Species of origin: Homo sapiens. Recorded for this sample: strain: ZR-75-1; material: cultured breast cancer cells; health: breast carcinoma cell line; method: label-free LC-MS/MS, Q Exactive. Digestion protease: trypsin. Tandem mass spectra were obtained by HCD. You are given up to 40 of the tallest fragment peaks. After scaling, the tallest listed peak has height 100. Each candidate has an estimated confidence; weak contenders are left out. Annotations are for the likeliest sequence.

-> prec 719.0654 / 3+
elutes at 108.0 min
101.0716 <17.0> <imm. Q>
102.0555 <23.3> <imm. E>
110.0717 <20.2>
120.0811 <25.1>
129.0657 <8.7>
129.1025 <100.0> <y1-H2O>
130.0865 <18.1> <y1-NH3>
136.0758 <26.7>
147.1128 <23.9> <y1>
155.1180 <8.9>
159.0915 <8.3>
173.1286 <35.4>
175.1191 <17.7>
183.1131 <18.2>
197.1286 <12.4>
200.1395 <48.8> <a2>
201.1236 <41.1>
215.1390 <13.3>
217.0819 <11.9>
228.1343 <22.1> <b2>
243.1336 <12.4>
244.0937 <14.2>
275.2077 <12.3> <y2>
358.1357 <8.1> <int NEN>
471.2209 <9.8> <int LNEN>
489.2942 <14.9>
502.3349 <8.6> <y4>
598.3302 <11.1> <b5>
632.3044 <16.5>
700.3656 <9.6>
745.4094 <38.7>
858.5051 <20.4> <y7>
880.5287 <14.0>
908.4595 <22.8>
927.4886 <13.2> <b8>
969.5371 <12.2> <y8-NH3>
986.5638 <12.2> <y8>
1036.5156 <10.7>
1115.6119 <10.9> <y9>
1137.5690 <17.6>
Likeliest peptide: NLKQNLSELEQLNENLKK
Probability correct: 99%
Could also be: nothing close
Monoisotopic mass: 2154.1644 Da
Matched intensity: 47%